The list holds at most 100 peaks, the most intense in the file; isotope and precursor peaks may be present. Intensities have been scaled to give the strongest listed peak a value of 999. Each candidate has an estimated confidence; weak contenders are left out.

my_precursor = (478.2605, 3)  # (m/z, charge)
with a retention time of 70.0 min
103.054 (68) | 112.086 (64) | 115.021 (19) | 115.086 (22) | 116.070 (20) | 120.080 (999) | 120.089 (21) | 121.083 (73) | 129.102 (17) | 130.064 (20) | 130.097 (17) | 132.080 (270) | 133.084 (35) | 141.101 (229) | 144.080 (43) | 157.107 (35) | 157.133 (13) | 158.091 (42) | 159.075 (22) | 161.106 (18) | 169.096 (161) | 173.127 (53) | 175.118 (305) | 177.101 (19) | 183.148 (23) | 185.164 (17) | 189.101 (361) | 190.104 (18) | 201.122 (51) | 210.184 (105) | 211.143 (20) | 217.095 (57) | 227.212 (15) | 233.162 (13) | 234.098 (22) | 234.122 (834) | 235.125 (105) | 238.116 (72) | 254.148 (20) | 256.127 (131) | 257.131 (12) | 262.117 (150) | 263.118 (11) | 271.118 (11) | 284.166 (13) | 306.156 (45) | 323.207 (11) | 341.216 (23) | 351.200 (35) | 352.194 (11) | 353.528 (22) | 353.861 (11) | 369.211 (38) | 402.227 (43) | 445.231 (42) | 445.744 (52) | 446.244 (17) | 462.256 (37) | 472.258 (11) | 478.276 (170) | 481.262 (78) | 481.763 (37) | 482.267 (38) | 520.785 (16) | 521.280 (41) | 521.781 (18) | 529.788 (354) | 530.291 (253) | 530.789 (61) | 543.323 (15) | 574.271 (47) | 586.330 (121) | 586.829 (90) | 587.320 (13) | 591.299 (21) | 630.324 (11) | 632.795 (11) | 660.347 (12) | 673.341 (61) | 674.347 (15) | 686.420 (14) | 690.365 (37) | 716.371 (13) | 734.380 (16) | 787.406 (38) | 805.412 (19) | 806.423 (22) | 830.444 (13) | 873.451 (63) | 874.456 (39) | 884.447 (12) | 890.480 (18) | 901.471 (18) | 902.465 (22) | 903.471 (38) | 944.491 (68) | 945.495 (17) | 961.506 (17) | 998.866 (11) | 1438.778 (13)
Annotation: 175.118 y1+ +R, 462.256 y3+ +MR, 591.299 y4+ +E, 690.365 y5+ +V, 402.227 y6++ +L, 890.480 y7+ +S, 445.744 y7++, 481.262 y8++ +A, 529.788 y9++ +P, 353.528 y9+++, 586.330 y10++ +L, 262.117 b2+ +(+57.02)-GF, 630.324 b6+, 157.107 y1-H2O+, 158.091 y1-NH3+, 445.231 y3-NH3+, 574.271 y4-NH3+, 673.341 y5-NH3+, 873.451 y7-NH3+, 944.491 y8-NH3+, 520.785 y9-H2O++, 521.280 y9-NH3++, 234.122 a2+, 141.101 int PA-CO, 159.075 int AS, 169.096 int PA, 173.127 int SL-CO, 183.148 int LP-CO, 201.122 int SL, 211.143 int LP, 238.116 int PAS-H2O, 256.127 int PAS, 369.211 int LPAS, 112.086 imm. R-NH3, 120.080 imm. F, 121.083 imm. F M+1, 235.125 a2+ M+1, 257.131 int PAS M+1, 263.118 b2+ M+1, 353.861 y9+++ M+1, 446.244 y7++ M+1, 481.763 y8++ M+1, 482.267 y8++ M+2, 521.781 y9-NH3++ M+1, 530.291 y9++ M+1, 530.789 y9++ M+2, 586.829 y10++ M+1, 674.347 y5-NH3+ M+1, 874.456 y7-NH3+ M+1, 945.495 y8-NH3+ M+1
Interpretation: (+57.02)-GFLPASLVEMRR
Estimated confidence: moderate

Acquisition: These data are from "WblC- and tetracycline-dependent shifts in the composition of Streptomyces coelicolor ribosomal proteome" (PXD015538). The sample material stems from Streptomyces coelicolor A3(2). The sample: strain: A3(2); material: 70S ribosome fraction; genotype: wild type; treatment: untreated. Digestion: trypsin. The measurements used Q Exactive as the mass spectrometer and HCD for fragmentation.